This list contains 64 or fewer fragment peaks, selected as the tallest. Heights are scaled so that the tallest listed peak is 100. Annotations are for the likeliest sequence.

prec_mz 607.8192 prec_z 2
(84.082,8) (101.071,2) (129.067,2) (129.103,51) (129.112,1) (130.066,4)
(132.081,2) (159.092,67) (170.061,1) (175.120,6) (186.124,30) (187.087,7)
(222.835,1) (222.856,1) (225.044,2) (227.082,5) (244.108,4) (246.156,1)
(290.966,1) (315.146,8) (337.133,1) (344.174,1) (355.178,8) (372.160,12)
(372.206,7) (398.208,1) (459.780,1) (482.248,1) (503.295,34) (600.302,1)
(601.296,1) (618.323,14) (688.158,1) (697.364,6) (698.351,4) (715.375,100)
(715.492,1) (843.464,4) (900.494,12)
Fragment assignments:
84.082: K-NH3 immonium
101.071: a2
129.067: b2
129.112: R immonium
159.092: W immonium
175.120: y1
186.124: internal-GK
244.108: internal-WG
246.156: y2
315.146: b3
372.206: internal-WGK
482.248: b5-H2O
503.295: y5
601.296: y6-NH3
618.323: y6
697.364: y7-H2O
698.351: y7-NH3
715.375: y7
843.464: y8
900.494: y9
Sequence: GAWGKPN(deam)GTVAR 99%
Modifications: deamidation on N7 | Monoisotopic mass: 1213.6204 Da | Precursor error: +2.9 ppm | Backbone bonds with an ion: 8 of 11 | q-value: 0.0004 | Source protein: Uncharacterized protein (SMACR_05514, A0A8S8ZXK1) | Position in protein: 117-128 | Order taken from the database: G1-A2, G8-V10

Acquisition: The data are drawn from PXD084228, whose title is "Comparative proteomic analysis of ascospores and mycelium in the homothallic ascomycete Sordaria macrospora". Taxonomy: Sordaria macrospora. Sample conditions: genotype: wild type; medium: SWG medium. Digestion was done with trypsin. MS2 spectra: HCD, acquired on Q Exactive HF.